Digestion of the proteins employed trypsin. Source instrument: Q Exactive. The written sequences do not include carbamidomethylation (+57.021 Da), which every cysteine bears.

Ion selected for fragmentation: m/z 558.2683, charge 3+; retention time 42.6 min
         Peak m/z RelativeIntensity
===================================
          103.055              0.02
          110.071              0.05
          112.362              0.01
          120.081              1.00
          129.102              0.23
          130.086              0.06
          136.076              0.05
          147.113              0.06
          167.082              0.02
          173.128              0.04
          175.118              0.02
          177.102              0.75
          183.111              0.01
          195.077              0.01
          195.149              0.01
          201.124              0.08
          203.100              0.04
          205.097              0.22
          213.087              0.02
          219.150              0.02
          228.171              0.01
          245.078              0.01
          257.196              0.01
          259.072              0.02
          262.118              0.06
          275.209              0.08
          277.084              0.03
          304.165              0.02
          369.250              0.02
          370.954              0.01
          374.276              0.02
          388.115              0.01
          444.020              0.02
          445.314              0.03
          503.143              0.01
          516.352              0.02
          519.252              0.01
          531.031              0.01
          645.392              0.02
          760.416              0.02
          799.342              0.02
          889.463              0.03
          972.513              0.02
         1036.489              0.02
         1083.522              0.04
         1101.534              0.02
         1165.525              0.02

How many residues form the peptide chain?
It contains 15 residues.

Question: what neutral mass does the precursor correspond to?
The value is 1671.783 Da, the product of (m/z − 1.00728) and 3.

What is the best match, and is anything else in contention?
GFGFVEM[Oxidation]EDEAAVKK
Probability: 99%

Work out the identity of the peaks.
y1 at 147.11, y2 at 275.21, y3 at 374.28, y4 at 445.31, y5 at 516.35, y6 at 645.39, y7 at 760.42, y8 at 889.46, y9 at 1036.49, b2 at 205.10, b3 at 262.12, y1-H2O at 129.10, y1-NH3 at 130.09, y2-H2O at 257.20, a2 at 177.10, internal VK at 228.17, internal ED at 245.08, internal EM[Oxidation]-H2O at 259.07, internal EM[Oxidation] at 277.08, internal GFV at 304.17, immonium F at 120.08